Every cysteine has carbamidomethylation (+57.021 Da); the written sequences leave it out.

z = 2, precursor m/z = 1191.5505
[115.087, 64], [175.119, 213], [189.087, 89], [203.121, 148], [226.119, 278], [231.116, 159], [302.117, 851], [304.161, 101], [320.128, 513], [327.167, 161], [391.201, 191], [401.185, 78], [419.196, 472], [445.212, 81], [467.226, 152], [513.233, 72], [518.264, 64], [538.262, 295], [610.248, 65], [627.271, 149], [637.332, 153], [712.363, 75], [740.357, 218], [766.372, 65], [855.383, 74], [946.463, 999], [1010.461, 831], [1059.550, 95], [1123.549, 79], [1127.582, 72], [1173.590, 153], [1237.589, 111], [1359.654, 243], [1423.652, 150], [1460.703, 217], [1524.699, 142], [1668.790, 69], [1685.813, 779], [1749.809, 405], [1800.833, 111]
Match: STMVVDPQTGENIPM[Oxidation]EVAYER, very strong
Modifications: oxidation on M15 | Elemental formula: C100H160N26O37S2 | Explained intensity: 93% | Bond coverage: 16 of 20 | Precursor neutral mass: 2381.086 Da
Peak identities:
[115.087, 64] <none>, [175.119, 213] <y1>, [189.087, 89] <b2>, [203.121, 148] <int MV-CO>, [226.119, 278] <int PQ>, [231.116, 159] <int MV>, [302.117, 851] <b3-H2O>, [304.161, 101] <y2>, [320.128, 513] <b3>, [327.167, 161] <int PQT>, [391.201, 191] <a4>, [401.185, 78] <b4-H2O>, [419.196, 472] <b4>, [445.212, 81] <int MVVD>, [467.226, 152] <y3>, [513.233, 72] <int PQTGE>, [518.264, 64] <b5>, [538.262, 295] <y4>, [610.248, 65] <none>, [627.271, 149] <int PQTGEN>, [637.332, 153] <y5>, [712.363, 75] <none>, [740.357, 218] <none>, [766.372, 65] <y6>, [855.383, 74] <none>, [946.463, 999] <y8-CH4SO>, [1010.461, 831] <y8>, [1059.550, 95] <y9-CH4SO>, [1123.549, 79] <y9>, [1127.582, 72] <none>, [1173.590, 153] <y10-CH4SO>, [1237.589, 111] <y10>, [1359.654, 243] <y12-CH4SO>, [1423.652, 150] <y12>, [1460.703, 217] <y13-CH4SO>, [1524.699, 142] <y13>, [1668.790, 69] <none>, [1685.813, 779] <y15-CH4SO>, [1749.809, 405] <y15>, [1800.833, 111] <y16-CH4SO>

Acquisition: Organisms in this study: Spodoptera frugiperda and Trichoplusia ni. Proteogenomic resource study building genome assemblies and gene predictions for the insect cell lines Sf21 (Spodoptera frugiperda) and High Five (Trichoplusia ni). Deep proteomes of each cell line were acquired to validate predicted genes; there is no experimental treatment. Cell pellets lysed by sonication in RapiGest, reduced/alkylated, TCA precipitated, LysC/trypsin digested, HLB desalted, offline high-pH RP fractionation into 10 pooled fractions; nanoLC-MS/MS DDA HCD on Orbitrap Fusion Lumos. Sample conditions: strain: Sf21; material: cells; extract: tryptic peptides, high pH reversed-phase prefractionated; method: MaxQuant Andromeda peak list, HCD FTMS. The proteins had been digested by trypsin. Fragment peaks have been charge-reduced to 1+ wherever their charge could be determined.